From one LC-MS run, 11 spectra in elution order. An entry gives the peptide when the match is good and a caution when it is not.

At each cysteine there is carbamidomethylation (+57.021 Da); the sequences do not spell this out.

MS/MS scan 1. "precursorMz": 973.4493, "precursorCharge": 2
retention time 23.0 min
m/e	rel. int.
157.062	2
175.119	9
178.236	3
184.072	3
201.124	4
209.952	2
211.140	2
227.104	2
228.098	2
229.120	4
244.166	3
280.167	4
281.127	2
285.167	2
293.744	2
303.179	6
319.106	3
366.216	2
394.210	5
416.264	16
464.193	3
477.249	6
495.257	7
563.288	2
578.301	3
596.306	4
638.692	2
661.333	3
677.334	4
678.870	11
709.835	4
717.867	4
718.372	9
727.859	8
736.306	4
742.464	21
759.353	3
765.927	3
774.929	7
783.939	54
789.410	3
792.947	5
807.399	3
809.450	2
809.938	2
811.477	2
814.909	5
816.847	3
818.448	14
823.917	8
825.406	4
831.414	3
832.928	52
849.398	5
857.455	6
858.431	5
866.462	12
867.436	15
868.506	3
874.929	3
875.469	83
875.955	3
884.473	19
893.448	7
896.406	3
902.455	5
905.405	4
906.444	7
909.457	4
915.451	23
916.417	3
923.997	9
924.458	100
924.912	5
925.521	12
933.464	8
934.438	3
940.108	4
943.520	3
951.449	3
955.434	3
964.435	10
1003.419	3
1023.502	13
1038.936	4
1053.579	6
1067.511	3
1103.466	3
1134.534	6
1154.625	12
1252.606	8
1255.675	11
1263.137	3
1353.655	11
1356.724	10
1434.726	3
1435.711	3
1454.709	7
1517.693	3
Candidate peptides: {"GGS[+79.9663]PLTTTQGGS[+79.9663]PTKLQR": 0.99}
Chemical formula: C74H130N24O33P2 | Precursor mass error: +6.8 ppm
Peak identities: [(924.46, "precursor-H3PO4^2"), (783.94, "y15-H3PO4^2"), (832.93, "y15^2"), (742.46, "y6"), (416.26, "y3"), (867.44, "y16-H3PO4^2"), (1023.50, "y9"), (1154.63, "y11-H3PO4"), (925.52, "y9-H3PO4"), (1353.66, "y12"), (1255.68, "y12-H3PO4"), (678.87, "y13-H3PO4^2"), (1356.72, "y13-H3PO4"), (964.44, "precursor-H2O^2"), (175.12, "y1"), (1252.61, "y11"), (727.86, "y13^2"), (823.92, "y15-H2O^2"), (495.26, "b6-H3PO4"), (1454.71, "y13"), (1134.53, "y10-NH3"), (303.18, "y2"), (1053.58, "y10-H3PO4"), (394.21, "b5-H3PO4"), (825.41, "b9-H3PO4"), (909.46, "y7"), (677.33, "y12^2"), (596.31, "b7-H3PO4"), (868.51, "y8-H3PO4"), (916.42, "y16^2"), (184.07, "b3-H3PO4"), (811.48, "y7-H3PO4"), (281.13, "b4-H3PO4"), (285.17, "y2-H2O")]

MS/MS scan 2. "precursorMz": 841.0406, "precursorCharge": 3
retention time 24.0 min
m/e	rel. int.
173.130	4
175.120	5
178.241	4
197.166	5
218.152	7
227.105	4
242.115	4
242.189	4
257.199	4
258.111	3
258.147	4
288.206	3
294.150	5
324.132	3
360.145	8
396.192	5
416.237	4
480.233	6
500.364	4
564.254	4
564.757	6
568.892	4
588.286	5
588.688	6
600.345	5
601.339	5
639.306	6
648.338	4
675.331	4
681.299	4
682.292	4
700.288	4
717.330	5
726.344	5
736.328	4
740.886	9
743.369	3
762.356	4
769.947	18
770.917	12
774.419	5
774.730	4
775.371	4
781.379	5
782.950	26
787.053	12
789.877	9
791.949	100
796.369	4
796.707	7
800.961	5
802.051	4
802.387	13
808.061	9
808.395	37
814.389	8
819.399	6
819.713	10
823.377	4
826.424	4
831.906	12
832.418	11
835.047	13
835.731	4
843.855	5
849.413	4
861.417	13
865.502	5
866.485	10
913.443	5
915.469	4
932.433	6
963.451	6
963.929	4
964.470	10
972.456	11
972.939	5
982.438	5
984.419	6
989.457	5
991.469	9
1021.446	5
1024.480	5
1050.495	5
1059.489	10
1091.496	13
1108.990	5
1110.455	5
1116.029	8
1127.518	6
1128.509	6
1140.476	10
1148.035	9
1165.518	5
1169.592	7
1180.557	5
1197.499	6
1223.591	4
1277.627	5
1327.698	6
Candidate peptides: {"KIAELEEERS[+79.9663]QGSTSNSDWM[+15.9949]K": 0.50, "KIAELEEERSQGS[+79.9663]TSNSDWM[+15.9949]K": 0.35}
Localization is not certain.
Peak identities for the leading candidate: [(808.40, "precursor-H3PO4^3"), (1091.50, "y19-H3PO4^2"), (835.05, "precursor-H2O^3"), (972.46, "b18-H3PO4^2"), (819.71, "precursor-CH4SO^3"), (1140.48, "y19^2"), (1148.04, "y20-H3PO4^2"), (480.23, "y3"), (984.42, "y8"), (294.15, "y2"), (1021.45, "b18^2"), (717.33, "b12-NH3^2"), (1110.46, "y10-H2O"), (648.34, "b11-H3PO4^2"), (242.19, "b2"), (682.29, "y5"), (963.93, "b17^2")]

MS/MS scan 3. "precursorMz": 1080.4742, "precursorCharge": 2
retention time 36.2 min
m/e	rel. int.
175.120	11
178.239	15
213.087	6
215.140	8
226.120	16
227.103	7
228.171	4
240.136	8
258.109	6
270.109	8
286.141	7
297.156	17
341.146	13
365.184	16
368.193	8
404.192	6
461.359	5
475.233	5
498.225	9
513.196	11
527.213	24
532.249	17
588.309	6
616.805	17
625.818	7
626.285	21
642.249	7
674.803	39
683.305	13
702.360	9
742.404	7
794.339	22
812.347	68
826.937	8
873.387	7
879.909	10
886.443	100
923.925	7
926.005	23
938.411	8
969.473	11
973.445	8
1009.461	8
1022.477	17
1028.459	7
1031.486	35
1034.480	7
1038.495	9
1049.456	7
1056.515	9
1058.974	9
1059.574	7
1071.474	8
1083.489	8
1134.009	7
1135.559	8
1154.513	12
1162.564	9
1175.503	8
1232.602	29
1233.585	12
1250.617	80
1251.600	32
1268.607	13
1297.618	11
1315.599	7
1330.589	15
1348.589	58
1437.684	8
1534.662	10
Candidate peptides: {"LGDPDGAGEPPST[+79.9663]PSGLGAGGDR": 0.85, "LGDPDGAGEPPS[+79.9663]TPSGLGAGGDR": 0.10}
Localization is not certain.
Chemical formula: C85H135N26O38P | Precursor mass error: +7.9 ppm
Peak identities for the leading candidate: [(886.44, "y10"), (1250.62, "y14-H3PO4"), (812.35, "b9"), (1348.59, "y14"), (674.80, "y14^2"), (1031.49, "precursor-H3PO4^2"), (527.21, "internal PDGAGE"), (794.34, "b9-H2O"), (626.29, "b7"), (532.25, "y6"), (365.18, "b4-H2O"), (1330.59, "y14-H2O"), (341.15, "internal PDGA"), (683.31, "b8"), (175.12, "y1"), (969.47, "y11-H3PO4"), (1534.66, "y16"), (1056.52, "y12-H3PO4"), (498.23, "b5"), (702.36, "y8"), (270.11, "internal GDP"), (1071.47, "precursor-H2O^2"), (625.82, "y14-H3PO4^2"), (286.14, "b3"), (1049.46, "y11-H2O"), (227.10, "internal EP"), (258.11, "internal AGE"), (213.09, "internal DP"), (404.19, "y4"), (475.23, "y5")]

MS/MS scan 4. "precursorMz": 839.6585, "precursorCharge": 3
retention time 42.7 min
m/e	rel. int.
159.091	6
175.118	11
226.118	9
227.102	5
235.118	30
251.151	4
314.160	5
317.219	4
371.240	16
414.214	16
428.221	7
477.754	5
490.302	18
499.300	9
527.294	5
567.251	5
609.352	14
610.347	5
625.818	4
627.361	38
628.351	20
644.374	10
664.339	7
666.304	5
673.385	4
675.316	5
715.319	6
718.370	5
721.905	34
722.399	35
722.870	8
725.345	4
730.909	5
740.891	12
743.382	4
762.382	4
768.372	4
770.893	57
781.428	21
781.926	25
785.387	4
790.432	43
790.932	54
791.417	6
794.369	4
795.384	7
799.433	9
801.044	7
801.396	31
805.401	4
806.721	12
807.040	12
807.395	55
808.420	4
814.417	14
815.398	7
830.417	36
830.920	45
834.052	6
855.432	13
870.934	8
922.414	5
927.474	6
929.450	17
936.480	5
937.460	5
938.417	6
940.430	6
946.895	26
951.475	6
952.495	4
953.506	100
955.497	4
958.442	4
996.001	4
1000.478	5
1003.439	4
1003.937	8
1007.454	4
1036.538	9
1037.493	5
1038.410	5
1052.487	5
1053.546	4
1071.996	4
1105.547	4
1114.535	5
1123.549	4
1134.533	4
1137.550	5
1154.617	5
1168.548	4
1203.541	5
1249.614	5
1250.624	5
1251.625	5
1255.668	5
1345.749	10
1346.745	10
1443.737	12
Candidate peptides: {"S[+79.9663]ADCSVQTDDEDNADWEQPVR": 0.50, "SADCS[+79.9663]VQTDDEDNADWEQPVR": 0.35}
Localization is not certain.
Peak identities for the leading candidate: [(628.35, "y5"), (929.45, "y7"), (371.24, "y3"), (814.42, "y6"), (175.12, "y1"), (499.30, "y4"), (159.09, "immonium W"), (1000.48, "y8"), (1114.54, "y9")]

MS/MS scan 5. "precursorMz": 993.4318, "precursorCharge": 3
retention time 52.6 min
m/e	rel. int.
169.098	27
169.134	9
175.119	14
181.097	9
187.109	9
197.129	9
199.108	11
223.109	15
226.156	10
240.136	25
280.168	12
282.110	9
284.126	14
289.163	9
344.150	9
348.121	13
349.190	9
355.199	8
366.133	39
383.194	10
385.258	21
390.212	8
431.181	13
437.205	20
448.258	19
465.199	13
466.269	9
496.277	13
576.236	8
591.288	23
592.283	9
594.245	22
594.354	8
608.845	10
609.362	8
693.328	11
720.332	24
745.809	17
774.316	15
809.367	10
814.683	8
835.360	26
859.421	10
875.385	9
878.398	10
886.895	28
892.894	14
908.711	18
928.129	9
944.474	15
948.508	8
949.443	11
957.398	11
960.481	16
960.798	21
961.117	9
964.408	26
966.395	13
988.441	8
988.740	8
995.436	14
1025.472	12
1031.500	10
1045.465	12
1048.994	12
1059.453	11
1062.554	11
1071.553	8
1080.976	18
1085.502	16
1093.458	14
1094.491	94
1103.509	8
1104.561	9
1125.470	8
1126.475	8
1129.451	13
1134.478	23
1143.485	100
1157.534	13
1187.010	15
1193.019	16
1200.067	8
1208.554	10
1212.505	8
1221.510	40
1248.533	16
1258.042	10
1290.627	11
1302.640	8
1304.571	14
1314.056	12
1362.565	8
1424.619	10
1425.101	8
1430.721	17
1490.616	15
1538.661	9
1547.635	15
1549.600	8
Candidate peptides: {"YSDVEVPASVTGHSFASDGDSGTCS[+79.9663]PLR": 0.65, "YSDVEVPASVTGHSFASDGDS[+79.9663]GTCSPLR": 0.15, "YSDVEVPASVTGHSFASDGDSGT[+79.9663]CSPLR": 0.10}
Localization is not certain.
Peak identities for the leading candidate: [(1143.49, "y22^2"), (1094.49, "y22-H3PO4^2"), (366.13, "b3"), (1134.48, "y22-H2O^2"), (594.25, "b5"), (385.26, "y3"), (437.21, "a4"), (1193.02, "y23^2"), (1248.53, "b25-H3PO4^2"), (223.11, "a2"), (1304.57, "y13-H3PO4"), (175.12, "y1"), (1129.45, "y10"), (966.40, "y18^2"), (431.18, "internal SDVE"), (348.12, "b3-H2O"), (465.20, "b4"), (957.40, "y8"), (1059.45, "y20^2"), (1208.55, "y24-H3PO4^2"), (859.42, "y8-H3PO4"), (1538.66, "y15-H3PO4"), (344.15, "internal DVE"), (355.20, "internal VPAS"), (576.24, "b5-H2O"), (1549.60, "y14")]

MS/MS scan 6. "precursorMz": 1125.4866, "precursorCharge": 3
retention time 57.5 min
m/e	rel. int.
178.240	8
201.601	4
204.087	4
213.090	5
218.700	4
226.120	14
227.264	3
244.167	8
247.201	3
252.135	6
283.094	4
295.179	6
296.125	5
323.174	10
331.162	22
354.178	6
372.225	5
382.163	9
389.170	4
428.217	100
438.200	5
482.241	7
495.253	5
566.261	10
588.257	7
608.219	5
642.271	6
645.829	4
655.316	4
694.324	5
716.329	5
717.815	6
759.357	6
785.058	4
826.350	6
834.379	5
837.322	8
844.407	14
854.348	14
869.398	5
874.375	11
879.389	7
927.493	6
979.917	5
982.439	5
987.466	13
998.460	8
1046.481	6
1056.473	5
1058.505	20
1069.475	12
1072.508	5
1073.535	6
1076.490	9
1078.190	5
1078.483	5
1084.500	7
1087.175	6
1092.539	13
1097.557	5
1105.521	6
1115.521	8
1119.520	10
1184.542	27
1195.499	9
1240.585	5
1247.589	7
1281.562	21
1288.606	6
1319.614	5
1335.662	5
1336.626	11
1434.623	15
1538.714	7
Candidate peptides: {"MDEQRVDLAGS[+79.9663]PEQEASGLPDPQQQCPPGAS": 0.80, "MDEQRVDLAGSPEQEAS[+79.9663]GLPDPQQQCPPGAS": 0.10}
Localization is not certain.
Peak identities for the leading candidate: [(428.22, "y5"), (1184.54, "b11-H3PO4"), (331.16, "y4"), (1281.56, "y12"), (1058.51, "b9"), (1434.62, "y14-NH3"), (226.12, "internal PQ"), (987.47, "b8"), (1069.48, "y10"), (874.38, "b7"), (323.17, "internal PPGA"), (566.26, "internal PDPQQ"), (998.46, "b19-H3PO4^2"), (1115.52, "b10"), (588.26, "y6"), (482.24, "internal PQQQ"), (1538.71, "y15"), (642.27, "b5-H2O"), (759.36, "b6"), (252.14, "internal PPG"), (826.35, "y8-H2O"), (354.18, "internal PQQ"), (694.32, "internal PDPQQQ"), (438.20, "internal PDPQ"), (213.09, "internal PD"), (834.38, "b15-H3PO4^2")]

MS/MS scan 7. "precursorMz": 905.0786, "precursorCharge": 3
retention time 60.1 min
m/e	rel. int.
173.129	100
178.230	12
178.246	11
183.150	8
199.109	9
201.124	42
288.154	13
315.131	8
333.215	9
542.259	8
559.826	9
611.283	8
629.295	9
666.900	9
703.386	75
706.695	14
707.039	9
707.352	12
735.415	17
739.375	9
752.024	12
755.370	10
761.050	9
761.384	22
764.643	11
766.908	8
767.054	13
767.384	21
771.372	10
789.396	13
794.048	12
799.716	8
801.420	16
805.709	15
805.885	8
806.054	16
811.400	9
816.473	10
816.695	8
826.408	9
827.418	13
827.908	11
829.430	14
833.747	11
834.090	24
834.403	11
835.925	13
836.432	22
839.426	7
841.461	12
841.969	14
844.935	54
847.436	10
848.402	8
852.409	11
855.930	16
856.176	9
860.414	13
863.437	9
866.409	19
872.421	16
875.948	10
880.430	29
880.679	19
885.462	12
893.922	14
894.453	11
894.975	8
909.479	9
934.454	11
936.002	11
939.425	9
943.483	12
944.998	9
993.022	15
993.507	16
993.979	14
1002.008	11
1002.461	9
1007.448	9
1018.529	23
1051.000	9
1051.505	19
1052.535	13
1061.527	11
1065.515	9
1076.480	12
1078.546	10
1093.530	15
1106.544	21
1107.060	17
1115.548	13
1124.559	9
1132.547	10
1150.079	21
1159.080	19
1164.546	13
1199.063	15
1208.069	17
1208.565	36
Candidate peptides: {"SLSGS[+79.9663]TNTVSS[+79.9663]EGVTKDSIPCLSVK": 0.60, "SLS[+79.9663]GSTNTVSS[+79.9663]EGVTKDSIPCLSVK": 0.15, "SLSGS[+79.9663]TNTVS[+79.9663]SEGVTKDSIPCLSVK": 0.05, "SLSGST[+79.9663]NTVSS[+79.9663]EGVTKDSIPCLSVK": 0.05}
Localization is not certain.
Peak identities for the leading candidate: [(173.13, "a2"), (703.39, "y6"), (844.94, "y16-H3PO4^2"), (201.12, "b2"), (1208.57, "y23-H3PO4^2 13C"), (1018.53, "y9"), (1051.51, "y19^2 13C"), (1208.07, "y23-H3PO4^2"), (801.42, "y15-H3PO4^2"), (872.42, "precursor-H3PO4^3"), (893.92, "y16^2"), (993.98, "y18^2"), (288.15, "b3"), (1164.55, "y22-H3PO4^2"), (1052.54, "y20-H3PO4^2"), (1002.01, "y19-H3PO4^2"), (934.45, "y17-H2O^2"), (816.47, "y7"), (333.22, "y3"), (1051.00, "y19^2"), (945.00, "y18-H3PO4^2"), (629.30, "b7-H3PO4"), (766.91, "y14^2")]

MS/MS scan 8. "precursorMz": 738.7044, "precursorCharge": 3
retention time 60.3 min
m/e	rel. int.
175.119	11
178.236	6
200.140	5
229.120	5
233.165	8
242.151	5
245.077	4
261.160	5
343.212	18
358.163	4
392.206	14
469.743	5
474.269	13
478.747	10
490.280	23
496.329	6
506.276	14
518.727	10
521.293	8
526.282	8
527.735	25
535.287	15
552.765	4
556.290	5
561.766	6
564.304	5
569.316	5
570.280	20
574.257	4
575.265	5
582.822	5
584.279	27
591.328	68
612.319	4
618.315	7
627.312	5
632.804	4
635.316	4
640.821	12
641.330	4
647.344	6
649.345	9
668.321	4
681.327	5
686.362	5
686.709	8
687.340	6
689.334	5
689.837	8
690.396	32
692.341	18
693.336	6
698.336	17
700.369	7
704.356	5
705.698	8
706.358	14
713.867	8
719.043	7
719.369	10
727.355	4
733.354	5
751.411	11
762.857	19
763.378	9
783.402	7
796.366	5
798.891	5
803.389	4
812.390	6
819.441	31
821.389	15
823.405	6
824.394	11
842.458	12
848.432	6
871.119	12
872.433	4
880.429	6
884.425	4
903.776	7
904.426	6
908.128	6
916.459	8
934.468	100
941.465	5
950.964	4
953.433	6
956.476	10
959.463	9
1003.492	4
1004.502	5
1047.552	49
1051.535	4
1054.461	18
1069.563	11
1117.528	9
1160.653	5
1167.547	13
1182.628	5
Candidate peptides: {"KKGS[+79.9663]ISDGSNILDEVTFPAR": 0.65, "KKGSIS[+79.9663]DGSNILDEVTFPAR": 0.30}
Localization is not certain.
Peak identities for the leading candidate: [(934.47, "y8"), (591.33, "y5"), (1047.55, "y9"), (690.40, "y6"), (819.44, "y7"), (584.28, "b11^2"), (527.74, "b10^2"), (490.28, "y4"), (762.86, "b14^2"), (343.21, "y3"), (1054.46, "b10"), (698.34, "b13^2"), (535.29, "b11-H3PO4^2"), (1167.55, "b11"), (640.82, "b12^2"), (175.12, "y1"), (1069.56, "b11-H3PO4"), (478.75, "b10-H3PO4^2"), (518.73, "b10-H2O^2"), (649.35, "b13-H3PO4^2"), (713.87, "b14-H3PO4^2"), (689.84, "b13-H2O^2 13C"), (916.46, "y8-H2O"), (496.33, "b5-H3PO4"), (812.39, "b15^2"), (229.12, "internal LD"), (689.33, "b13-H2O^2"), (796.37, "b7"), (245.08, "internal DE"), (803.39, "b15-H2O^2"), (358.16, "internal LDE")]

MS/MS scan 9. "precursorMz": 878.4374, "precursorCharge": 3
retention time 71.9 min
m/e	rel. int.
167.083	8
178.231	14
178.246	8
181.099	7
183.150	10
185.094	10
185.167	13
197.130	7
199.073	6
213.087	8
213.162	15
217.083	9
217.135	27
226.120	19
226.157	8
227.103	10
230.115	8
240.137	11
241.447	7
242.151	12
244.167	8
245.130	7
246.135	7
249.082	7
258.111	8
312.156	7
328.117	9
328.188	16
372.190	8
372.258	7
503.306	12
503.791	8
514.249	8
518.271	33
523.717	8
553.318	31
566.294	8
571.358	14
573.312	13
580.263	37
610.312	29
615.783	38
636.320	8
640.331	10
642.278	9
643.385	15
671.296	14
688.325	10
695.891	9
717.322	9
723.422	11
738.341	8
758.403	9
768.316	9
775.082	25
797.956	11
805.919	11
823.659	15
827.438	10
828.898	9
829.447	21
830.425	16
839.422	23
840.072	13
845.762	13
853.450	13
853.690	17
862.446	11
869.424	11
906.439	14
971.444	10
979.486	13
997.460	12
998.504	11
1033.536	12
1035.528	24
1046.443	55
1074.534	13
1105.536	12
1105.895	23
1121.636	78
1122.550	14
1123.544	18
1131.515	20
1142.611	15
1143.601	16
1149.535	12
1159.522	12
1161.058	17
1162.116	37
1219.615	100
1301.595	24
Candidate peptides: {"EPTSVSDSENIAAIPSPVTS[+79.9663]PVLSR": 0.70, "EPTSVSDSENIAAIPSPVT[+79.9663]SPVLSR": 0.10, "PETSVSDSENIAAIPSPVTS[+79.9663]PVLSR": 0.05}
Peak identities for the leading candidate: [(1219.62, "y11"), (1121.64, "y11-H3PO4"), (1046.44, "b10"), (518.27, "y9^2"), (610.31, "y11^2"), (1035.53, "y9"), (1301.60, "b13"), (1131.52, "a11"), (571.36, "y5"), (1122.55, "y10"), (845.76, "precursor-H3PO4^3"), (1105.54, "y10-NH3"), (1159.52, "b11"), (227.10, "b2"), (738.34, "y6"), (514.25, "b5")]

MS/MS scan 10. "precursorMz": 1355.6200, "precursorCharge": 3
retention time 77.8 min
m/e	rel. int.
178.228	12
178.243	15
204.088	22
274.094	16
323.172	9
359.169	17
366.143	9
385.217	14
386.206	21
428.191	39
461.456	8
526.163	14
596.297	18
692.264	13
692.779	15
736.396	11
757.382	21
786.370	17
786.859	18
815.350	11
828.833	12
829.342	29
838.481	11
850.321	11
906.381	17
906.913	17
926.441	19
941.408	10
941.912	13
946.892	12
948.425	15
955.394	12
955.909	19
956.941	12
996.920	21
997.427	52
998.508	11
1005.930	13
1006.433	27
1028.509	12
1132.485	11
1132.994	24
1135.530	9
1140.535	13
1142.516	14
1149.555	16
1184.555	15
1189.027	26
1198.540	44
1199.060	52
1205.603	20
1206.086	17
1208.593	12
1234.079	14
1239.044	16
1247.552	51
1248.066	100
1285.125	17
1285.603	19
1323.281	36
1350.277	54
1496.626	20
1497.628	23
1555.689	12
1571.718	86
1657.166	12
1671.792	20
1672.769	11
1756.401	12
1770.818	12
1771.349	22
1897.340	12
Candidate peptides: {"SRDS[+79.9663]PTGSSGSFHLCPGVTPSSIVPGESCFSASFVQQK": 0.50, "S[+79.9663]RDSPTGSSGSFHLCPGVTPSSIVPGESCFSASFVQQK": 0.10}
Localization is not certain.
Peak identities for the leading candidate: [(1571.72, "y14"), (997.43, "b19-NH3^2"), (1247.55, "b24^2"), (428.19, "b4-H3PO4"), (1006.43, "b19^2 13C"), (1189.03, "b23-H2O^2"), (1132.99, "b22-H2O^2 13C"), (1497.63, "b14 13C"), (996.92, "b19-H2O^2"), (386.21, "y3-NH3"), (1496.63, "b14"), (786.37, "y14^2"), (359.17, "b3"), (1285.13, "y24^2"), (1239.04, "b24-NH3^2"), (1184.56, "y10-NH3"), (526.16, "b4"), (1005.93, "b19^2"), (692.26, "b13^2"), (955.39, "b18^2"), (828.83, "b15^2"), (956.94, "b19-H3PO4^2"), (946.89, "b18-NH3^2"), (1132.49, "b22-H2O^2"), (850.32, "b8-H2O"), (736.40, "y6")]

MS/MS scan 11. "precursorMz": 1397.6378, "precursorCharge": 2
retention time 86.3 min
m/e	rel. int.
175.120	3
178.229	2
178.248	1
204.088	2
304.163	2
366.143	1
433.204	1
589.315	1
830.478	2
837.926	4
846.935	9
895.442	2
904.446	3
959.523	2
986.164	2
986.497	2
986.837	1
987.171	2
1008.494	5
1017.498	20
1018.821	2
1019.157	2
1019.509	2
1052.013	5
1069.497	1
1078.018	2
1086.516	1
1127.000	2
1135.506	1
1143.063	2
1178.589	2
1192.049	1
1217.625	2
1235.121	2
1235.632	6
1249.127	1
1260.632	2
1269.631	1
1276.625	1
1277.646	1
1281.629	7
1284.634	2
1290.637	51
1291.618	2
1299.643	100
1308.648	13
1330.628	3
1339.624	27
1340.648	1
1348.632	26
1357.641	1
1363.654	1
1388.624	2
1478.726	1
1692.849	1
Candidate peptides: {"ELALS[+79.9663]S[+79.9663]PEDLTQDFEELKREER": 0.90}
Chemical formula: C112H182N30O49P2 | Precursor mass error: +16.6 ppm
Peak identities: [(1348.63, "precursor-H3PO4^2"), (1017.50, "y16^2"), (846.94, "y13^2"), (1235.63, "y9"), (1008.49, "y16-H2O^2"), (1052.01, "y17-H3PO4^2"), (837.93, "y13-H2O^2"), (175.12, "y1"), (904.45, "y14^2"), (304.16, "y2"), (1388.62, "precursor-H2O^2"), (1217.63, "y9-H2O"), (959.52, "y7"), (830.48, "y6"), (895.44, "y14-H2O^2"), (433.20, "y3"), (1192.05, "y19-H3PO4^2"), (589.32, "y4"), (1692.85, "y13"), (1478.73, "y11"), (1135.51, "y18-H3PO4^2")]

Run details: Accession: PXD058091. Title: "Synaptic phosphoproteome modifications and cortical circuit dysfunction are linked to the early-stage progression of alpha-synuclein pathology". Sample organism: Mus musculus. Digested with trypsin. The spectra come from Orbitrap Fusion Lumos, and fragmentation was by HCD.